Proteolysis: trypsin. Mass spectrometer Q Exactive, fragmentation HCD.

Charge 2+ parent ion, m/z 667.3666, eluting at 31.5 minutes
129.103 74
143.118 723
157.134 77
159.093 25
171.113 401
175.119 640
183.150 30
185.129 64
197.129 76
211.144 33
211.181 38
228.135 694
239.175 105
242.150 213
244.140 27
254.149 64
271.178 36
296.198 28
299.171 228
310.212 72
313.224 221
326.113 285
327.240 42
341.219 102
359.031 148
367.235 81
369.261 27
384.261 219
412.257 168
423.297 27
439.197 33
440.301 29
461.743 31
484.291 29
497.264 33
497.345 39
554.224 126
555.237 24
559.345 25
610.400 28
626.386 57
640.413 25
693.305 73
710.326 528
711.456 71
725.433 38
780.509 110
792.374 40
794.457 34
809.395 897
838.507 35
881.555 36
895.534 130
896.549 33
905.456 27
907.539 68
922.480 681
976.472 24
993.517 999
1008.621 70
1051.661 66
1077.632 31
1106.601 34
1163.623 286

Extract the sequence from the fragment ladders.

The precursor ion at m/z 667.3666 carries charge 2+, so its neutral mass is 1332.719 Da.

y ions, from the C-terminus, starting at water plus a proton (19.018):
y1 175.119: +156.101 = R
y2 326.113: +150.994 = C(+47.98)
y3 439.197: +113.084 = L/I
y4 554.224: +115.027 = D
y5 710.326: +156.102 = R
y6 809.395: +99.069 = V
y7 922.480: +113.085 = L/I
y8 993.517: +71.037 = A
y9 1106.601: +113.084 = L/I
y10 1163.623: +57.022 = G
Delta mass, final y ion to intact peptide (MH+): 170.10 = possibly A + V, or G + L/I (order not shown)

b ladder, starting at 1.007 for a proton, read from the N-terminus:
b2 171.113: +170.106 = possibly A + V, or G + L/I (order not shown)
b3 228.135: +57.022 = G
b4 341.219: +113.084 = L/I
b5 412.257: +71.038 = A
b ion 780.509: +368.252 = a gap, not read here
b ion 895.534: +115.025 = D
b ion 1008.621: +113.087 = L/I
Spacing between the final b ion and MH+ minus water: 307.09 = possibly C(+57.02) + F (order not shown)

These steps get as far as <170.106>GLALVRDLC[Trioxidation]R, leaving the gaps open. Each L may be isoleucine.

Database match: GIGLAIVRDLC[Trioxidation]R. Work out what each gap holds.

170.106: GI, 170.106 by calculation
Peptide mass: 1332.718 Da (calculated).

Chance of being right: 0.90
Peaks accounted for: a2 = 143.118; LA-CO internal = 157.134; b2 = 171.113; y1 = 175.119; LA internal = 185.129; b3 = 228.135; GLA internal = 242.150; a4 = 313.224; y2 = 326.113; b4 = 341.219; IVR internal = 369.261; a5 = 384.261; b5 = 412.257; y3 = 439.197; AIVR internal = 440.301; y7²⁺ = 461.743; IVRD internal = 484.291; y8²⁺ = 497.264; y4 = 554.224; y5-NH3 = 693.305; y5 = 710.326; b8 = 780.509; y6-NH3 = 792.374; y6 = 809.395; b9 = 895.534; y7-NH3 = 905.456; y7 = 922.480; y8 = 993.517; b10 = 1008.621; y9 = 1106.601; y10 = 1163.623